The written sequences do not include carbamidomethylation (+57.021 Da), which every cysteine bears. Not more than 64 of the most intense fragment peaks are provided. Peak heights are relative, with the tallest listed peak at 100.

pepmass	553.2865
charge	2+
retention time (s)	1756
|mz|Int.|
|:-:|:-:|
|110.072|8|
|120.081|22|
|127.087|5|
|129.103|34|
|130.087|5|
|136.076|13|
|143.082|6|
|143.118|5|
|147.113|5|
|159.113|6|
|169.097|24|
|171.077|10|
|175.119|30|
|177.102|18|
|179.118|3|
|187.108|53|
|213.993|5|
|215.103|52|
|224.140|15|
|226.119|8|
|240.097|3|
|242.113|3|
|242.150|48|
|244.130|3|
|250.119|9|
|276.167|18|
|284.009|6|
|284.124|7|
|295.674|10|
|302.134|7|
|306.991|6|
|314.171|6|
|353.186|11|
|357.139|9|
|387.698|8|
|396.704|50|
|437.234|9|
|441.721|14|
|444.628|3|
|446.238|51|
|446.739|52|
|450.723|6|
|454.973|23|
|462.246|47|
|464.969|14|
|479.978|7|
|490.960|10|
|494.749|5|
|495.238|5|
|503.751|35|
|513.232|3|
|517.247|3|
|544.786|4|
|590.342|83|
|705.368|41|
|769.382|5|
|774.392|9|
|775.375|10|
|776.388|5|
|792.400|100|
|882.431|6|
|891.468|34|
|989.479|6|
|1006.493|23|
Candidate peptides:
#1 VDVSDKWTR, 0.99
Elemental formula: C48H76N14O16
Share of listed intensity explained: 67%
Cleavages seen: 8 of 8
Source protein: GTPase Era, mitochondrial (ERAL1, O75616)
Neutral mass: 1104.558 Da
Peak annotations:
y(1): 175.119
a(2): 187.108
b(2): 215.103
internal-DK: 244.130
y(2): 276.167
internal-DVS-H2O: 284.124
y(4)^2+: 295.674
internal-DVS: 302.134
b(3): 314.171
y(5)^2+: 353.186
y(6)-H2O^2+: 387.698
y(6)^2+: 396.704
y(7)-H2O^2+: 437.234
y(7)^2+: 446.238
y(7)^2+ M+1: 446.739
y(3): 462.246
y(8)-H2O^2+: 494.749
y(8)-NH3^2+: 495.238
y(8)^2+: 503.751
y(4): 590.342
y(5): 705.368
y(6)-H2O: 774.392
y(6)-NH3: 775.375
y(6): 792.400
y(7): 891.468
y(8): 1006.493

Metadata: The origin of the sample is Homo sapiens. Fragmentation technique: HCD.